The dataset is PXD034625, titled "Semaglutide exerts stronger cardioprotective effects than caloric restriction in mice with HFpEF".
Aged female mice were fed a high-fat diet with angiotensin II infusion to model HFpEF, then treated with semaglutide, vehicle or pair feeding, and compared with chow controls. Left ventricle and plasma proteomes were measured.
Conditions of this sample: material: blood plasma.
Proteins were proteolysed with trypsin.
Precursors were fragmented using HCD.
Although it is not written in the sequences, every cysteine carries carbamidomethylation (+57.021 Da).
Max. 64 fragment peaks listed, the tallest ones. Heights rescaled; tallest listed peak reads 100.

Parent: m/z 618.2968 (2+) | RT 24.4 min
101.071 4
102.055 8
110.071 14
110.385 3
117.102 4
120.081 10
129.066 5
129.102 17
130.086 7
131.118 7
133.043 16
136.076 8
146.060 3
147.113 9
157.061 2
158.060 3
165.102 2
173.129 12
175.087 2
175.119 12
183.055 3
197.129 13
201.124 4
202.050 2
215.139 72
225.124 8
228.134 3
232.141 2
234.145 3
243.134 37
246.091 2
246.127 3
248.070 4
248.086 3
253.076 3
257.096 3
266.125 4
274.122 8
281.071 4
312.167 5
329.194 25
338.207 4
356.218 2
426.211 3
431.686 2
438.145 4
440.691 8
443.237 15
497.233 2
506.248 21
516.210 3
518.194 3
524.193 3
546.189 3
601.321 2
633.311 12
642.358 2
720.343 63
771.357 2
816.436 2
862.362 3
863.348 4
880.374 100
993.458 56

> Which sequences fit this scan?
1. EIICSW(kyn)NPGR, 0.90

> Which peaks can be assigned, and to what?
102.055 a1, 133.043 imm. C(cam), 175.119 y1, 215.139 a2, 225.124 b2-H2O, 232.141 y2, 243.134 b2, 246.127 int IC-CO, 248.070 int CS, 274.122 int IC, 312.167 y3-NH3, 329.194 y3, 338.207 b3-H2O, 356.218 b3, 426.211 y4-NH3, 431.686 y7-H2O++, 438.145 int CSW(kyn), 440.691 y7++, 443.237 y4, 497.233 y8++, 633.311 y5, 720.343 y6, 862.362 y7-H2O, 863.348 y7-NH3, 880.374 y7, 993.458 y8

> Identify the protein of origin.
Leukemia inhibitory factor receptor (Lifr, P42703), residues 343 to 352.